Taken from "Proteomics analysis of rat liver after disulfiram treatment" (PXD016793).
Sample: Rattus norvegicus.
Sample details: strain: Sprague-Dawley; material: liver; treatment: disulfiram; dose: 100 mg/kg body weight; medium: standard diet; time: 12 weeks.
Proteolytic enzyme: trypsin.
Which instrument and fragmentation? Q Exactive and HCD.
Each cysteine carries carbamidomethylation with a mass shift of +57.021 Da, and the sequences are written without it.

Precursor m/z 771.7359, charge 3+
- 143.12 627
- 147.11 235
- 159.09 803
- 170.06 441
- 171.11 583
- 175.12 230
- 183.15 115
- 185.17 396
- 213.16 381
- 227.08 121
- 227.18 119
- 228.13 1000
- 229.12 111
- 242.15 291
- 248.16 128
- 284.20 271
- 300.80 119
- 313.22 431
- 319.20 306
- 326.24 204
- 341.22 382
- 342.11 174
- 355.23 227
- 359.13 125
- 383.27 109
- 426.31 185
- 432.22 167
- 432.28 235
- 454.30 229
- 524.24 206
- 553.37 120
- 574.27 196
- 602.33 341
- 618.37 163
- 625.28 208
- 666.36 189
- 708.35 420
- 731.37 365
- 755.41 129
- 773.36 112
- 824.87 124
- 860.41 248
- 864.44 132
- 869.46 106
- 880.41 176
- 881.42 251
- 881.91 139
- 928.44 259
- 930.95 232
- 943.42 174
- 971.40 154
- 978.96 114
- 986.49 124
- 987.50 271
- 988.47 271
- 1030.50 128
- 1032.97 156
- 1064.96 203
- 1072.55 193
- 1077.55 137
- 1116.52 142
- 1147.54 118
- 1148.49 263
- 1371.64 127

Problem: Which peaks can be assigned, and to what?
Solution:
175.12: y1
432.22: y3
602.33: y5
731.37: y6
860.41: y7
988.47: y8
1148.49: y9
213.16: b2
326.24: b3
553.37: b5
185.17: a2

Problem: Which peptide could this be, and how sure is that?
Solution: LVLLNLQGNSLCQEEGIQER (confidence 0.99)
Likely also present: VAGLLVLNYSHDYNHWLATK (3+), giving y1 147.11, b2 171.11, b3 228.13, y2 248.16, y3 319.20, b4 341.22, y4 432.28, b5 454.30, y5 618.37, y7 869.46